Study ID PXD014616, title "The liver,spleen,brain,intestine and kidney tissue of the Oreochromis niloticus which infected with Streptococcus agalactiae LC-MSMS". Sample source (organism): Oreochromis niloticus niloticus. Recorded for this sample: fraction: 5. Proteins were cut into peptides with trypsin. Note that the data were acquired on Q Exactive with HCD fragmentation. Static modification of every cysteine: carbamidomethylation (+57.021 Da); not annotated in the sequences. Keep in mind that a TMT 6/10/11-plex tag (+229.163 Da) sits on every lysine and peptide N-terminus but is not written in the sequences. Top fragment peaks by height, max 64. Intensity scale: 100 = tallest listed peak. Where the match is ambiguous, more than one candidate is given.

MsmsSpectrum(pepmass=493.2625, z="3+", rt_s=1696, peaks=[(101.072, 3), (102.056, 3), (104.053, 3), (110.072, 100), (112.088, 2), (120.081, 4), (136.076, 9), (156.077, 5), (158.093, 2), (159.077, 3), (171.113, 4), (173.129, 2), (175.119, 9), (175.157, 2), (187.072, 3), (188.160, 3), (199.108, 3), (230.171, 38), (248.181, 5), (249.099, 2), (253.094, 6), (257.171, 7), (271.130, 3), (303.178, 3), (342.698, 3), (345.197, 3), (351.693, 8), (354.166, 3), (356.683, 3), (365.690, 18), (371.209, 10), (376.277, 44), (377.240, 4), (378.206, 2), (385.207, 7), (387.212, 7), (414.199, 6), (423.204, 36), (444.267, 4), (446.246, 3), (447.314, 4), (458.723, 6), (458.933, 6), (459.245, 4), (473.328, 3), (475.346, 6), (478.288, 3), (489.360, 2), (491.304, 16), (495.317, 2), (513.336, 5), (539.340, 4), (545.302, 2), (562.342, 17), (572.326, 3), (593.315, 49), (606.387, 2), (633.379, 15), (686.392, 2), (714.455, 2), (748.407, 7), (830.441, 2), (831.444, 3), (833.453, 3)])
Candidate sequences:
1. FTDHDAADK (firm)
Backbone bonds with an ion: 8 of 8
Source protein: Heterogeneous nuclear ribonucleoprotein A0b (LOC100695023, A0A669CDA0)
Residues: 145-153
Neutral mass: 1476.766 Da
Cleavage: one end was not made by the enzyme
Peak annotations:
110.072,imm(H)
593.315,b3+
376.277,y1+
230.171,intact tag
423.204,b5++
365.690,b4++
562.342,y3+
491.304,y2+
633.379,y4+
748.407,y5+
414.199,b5-H2O++
458.723,b6++
253.094,internal DH
377.240,b1+
120.081,imm(F)
356.683,b4-H2O++
159.077,internal DA-CO
478.288,b2+
187.072,internal DA